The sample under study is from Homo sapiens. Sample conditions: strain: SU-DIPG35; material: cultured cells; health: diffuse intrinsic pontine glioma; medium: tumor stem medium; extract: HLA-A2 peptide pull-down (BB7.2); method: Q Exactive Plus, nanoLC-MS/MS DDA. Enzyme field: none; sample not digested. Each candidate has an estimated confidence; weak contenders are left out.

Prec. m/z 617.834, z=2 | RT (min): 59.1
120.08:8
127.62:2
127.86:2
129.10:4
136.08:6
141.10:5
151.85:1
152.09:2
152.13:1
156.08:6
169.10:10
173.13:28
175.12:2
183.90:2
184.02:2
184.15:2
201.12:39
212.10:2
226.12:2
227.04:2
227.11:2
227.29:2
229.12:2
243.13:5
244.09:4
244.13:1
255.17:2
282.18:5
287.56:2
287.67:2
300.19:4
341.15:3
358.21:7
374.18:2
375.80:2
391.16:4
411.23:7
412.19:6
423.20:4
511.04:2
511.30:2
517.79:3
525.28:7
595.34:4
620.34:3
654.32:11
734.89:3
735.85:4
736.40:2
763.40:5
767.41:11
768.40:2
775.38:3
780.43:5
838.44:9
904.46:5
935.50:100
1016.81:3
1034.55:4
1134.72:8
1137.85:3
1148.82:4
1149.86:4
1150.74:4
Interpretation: SIVPALEIANAH (99%)
PTMs: none
Formula: C55H91N15O17
Precursor neutral mass: 1233.653 Da
Order taken from the database: S1-I2
Annotation: 935.50 is y9, 201.12 is b2, 173.13 is a2, 654.32 is y6, 767.41 is y7, 169.10 is int PA, 838.44 is y8, 525.28 is y5, 411.23 is int PALE, 156.08 is y1, 412.19 is y4, 141.10 is int PA-CO, 282.18 is b3-H2O, 243.13 is int LE, 595.34 is int PALEIA, 300.19 is b3, 1034.55 is y10, 341.15 is y3, 517.79 is y10 2+, 227.11 is y2